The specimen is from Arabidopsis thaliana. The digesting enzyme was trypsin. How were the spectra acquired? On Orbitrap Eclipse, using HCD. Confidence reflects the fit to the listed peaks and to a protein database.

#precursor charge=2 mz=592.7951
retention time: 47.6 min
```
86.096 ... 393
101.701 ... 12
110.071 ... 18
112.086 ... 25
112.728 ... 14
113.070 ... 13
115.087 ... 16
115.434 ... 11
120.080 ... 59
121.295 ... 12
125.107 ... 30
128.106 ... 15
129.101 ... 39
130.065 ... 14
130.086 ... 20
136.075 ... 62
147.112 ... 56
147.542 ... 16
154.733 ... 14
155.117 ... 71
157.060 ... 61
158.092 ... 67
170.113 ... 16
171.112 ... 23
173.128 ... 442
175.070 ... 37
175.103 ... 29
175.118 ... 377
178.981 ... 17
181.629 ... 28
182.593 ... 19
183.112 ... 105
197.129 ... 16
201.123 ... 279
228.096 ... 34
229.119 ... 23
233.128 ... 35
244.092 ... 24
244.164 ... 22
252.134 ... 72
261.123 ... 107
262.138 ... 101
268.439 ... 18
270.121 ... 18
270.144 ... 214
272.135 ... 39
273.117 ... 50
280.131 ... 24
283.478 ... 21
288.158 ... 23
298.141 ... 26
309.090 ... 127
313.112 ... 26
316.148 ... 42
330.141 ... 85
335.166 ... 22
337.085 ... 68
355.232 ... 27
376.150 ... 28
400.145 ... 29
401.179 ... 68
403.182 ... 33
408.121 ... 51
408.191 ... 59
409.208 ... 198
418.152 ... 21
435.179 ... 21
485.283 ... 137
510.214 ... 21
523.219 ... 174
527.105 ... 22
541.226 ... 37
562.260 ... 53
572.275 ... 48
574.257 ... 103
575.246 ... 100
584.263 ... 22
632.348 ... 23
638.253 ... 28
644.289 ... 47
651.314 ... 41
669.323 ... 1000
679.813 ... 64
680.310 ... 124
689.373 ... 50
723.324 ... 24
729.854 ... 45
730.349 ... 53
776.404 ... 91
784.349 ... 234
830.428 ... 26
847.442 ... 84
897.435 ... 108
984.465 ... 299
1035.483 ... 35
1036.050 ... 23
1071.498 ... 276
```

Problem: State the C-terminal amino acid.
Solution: It is lysine (K).

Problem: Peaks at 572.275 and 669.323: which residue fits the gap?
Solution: The difference is 97.048, which corresponds to proline (P), residue mass 97.053.

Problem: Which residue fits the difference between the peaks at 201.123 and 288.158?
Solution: Gap 87.035: serine (S), residue mass 87.032.

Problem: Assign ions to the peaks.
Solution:
* 669.323 = y5
* 173.128 = a2
* 86.096 = L/I immonium
* 984.465 = y8
* 201.123 = b2
* 1071.498 = y9
* 784.349 = y6
* 270.144 = b3-H2O
* 409.208 = y3
* 523.219 = int DPYF
* 897.435 = y7
* 261.123 = int PY
* 183.112 = b2-H2O
* 262.138 = y2
* 136.075 = Y immonium
* 157.060 = int SS-H2O
* 120.080 = F immonium
* 408.191 = int PYF
* 147.112 = y1
* 572.275 = y4
* 316.148 = int SLD
* 651.314 = y5-H2O
* 129.101 = y1-H2O
* 175.070 = int SS
* 233.128 = int PY-CO
* 403.182 = int SSLD
* 376.150 = int DPY
* 298.141 = int SLD-H2O
* 229.119 = int LD
* 288.158 = b3
* 335.166 = y5++
* 130.086 = y1-NH3

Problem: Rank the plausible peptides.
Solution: LSSLDPYFDK (confidence 99%)

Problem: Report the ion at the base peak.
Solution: Peak at m/z 669.323, assigned y5: the last 5 residues (PYFDK), charge 1+.

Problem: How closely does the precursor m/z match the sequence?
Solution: By calculation the m/z is 592.7953, which means an error of -0.4 ppm.

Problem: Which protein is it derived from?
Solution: UDP-arabinopyranose mutase 2 (RGP2, Q9LFW1), residues 327 to 336.

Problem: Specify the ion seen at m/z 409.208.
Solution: Identity of m/z 409.208: y3 - the last 3 residues (FDK), charge 1+.